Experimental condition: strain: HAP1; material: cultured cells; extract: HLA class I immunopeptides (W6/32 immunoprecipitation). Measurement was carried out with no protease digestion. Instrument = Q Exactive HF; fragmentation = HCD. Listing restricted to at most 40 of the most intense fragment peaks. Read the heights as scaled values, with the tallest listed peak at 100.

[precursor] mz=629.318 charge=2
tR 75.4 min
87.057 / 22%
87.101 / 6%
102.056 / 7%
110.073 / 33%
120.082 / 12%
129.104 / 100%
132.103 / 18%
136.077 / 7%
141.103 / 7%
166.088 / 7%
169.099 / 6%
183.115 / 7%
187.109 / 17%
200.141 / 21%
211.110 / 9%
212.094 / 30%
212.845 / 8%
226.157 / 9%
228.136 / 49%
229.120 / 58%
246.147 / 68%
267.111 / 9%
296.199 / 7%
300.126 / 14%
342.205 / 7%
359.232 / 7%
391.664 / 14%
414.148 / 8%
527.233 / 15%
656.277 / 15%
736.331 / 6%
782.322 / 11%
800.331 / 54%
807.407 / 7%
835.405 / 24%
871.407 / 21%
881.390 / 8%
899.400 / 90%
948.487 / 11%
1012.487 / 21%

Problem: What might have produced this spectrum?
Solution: HEM(+15.99)IESGVINL
Estimated confidence: very strong, 99%

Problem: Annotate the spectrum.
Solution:
- 87.06: imm N
- 102.06: imm E
- 110.07: imm H
- 132.10: y1
- 228.14: y2-18
- 229.12: y2-17
- 246.15: y2
- 267.11: b2
- 342.21: y3-17
- 359.23: y3
- 391.66: b7-18^2+
- 414.15: b3
- 527.23: b4
- 656.28: b5
- 736.33: b7-64
- 782.32: b7-18
- 800.33: b7
- 835.41: b8-64
- 871.41: a8
- 881.39: b8-18
- 899.40: b8
- 948.49: b9-64
- 1012.49: b9

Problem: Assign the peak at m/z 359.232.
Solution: m/z: 359.232 | Ion: y3 | Description: the last 3 residues (INL), charge 1+